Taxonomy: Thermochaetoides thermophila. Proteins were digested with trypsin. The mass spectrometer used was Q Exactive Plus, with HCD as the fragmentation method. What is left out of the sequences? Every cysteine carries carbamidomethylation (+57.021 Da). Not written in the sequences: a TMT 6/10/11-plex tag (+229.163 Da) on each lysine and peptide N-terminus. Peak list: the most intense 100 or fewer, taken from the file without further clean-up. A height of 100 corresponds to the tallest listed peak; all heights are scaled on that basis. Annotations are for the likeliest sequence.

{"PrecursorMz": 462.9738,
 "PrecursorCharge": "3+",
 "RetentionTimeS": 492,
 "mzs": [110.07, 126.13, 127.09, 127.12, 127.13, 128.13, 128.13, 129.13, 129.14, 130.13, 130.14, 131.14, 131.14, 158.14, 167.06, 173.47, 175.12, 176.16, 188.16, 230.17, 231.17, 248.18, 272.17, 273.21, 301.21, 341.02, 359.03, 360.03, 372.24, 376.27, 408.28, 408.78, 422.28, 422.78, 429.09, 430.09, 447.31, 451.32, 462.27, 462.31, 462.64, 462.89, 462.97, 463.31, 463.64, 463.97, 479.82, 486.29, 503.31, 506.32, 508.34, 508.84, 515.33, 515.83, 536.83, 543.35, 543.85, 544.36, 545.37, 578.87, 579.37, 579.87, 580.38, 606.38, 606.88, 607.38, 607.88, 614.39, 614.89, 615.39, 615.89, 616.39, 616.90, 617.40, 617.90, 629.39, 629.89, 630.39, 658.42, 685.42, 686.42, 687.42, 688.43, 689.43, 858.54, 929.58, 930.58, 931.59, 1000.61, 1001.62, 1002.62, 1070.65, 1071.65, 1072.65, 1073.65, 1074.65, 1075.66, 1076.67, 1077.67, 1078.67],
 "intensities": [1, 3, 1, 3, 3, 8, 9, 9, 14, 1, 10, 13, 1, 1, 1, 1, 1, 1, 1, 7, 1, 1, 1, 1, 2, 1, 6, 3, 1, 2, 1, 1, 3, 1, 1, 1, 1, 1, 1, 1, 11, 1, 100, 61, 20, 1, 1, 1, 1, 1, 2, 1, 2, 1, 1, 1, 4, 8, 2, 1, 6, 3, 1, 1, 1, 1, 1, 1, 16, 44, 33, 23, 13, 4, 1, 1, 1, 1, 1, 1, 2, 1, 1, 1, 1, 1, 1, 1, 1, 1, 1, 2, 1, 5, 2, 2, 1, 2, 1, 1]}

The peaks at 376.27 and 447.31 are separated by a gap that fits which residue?
The gap comes to 71.04. The residue that fits is alanine (A), residue mass 71.04.

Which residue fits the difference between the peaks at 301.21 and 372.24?
Spacing 71.03 -> alanine (A), residue mass 71.04.

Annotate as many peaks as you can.
y1 +K at 376.27; y2 +A at 447.31; y3 +P at 544.36; y4^2 +K at 451.32; y5^2 +G at 479.82; y6^2 +G at 508.34; y7^2 +A at 543.85; b1 +A at 301.21; b2 +A at 372.24; b4 +GG at 486.29; b5^2 +K at 422.28; b7^2 +PA at 506.32; a1 at 273.21; precursor^3 at 462.97; whole tag at 230.17; reporter at 126.13; reporter at 127.12; reporter at 127.13; reporter at 128.13; reporter at 128.13; reporter at 129.13; reporter at 129.14; reporter at 130.13; reporter at 130.14; reporter at 131.14; reporter at 131.14; whole tag iso1 at 231.17; b5^2 iso1 at 422.78; precursor^3 iso1 at 463.31; precursor^3 iso2 at 463.64; precursor^3 iso3 at 463.97; y6^2 iso1 at 508.84; y3 iso1 at 545.37

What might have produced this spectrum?
* AAGGKPAK, probability 99%

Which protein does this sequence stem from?
RRM domain-containing protein (CTHT_0034440, G0S6C7, Chaetomium thermophilum), residues 174 to 181.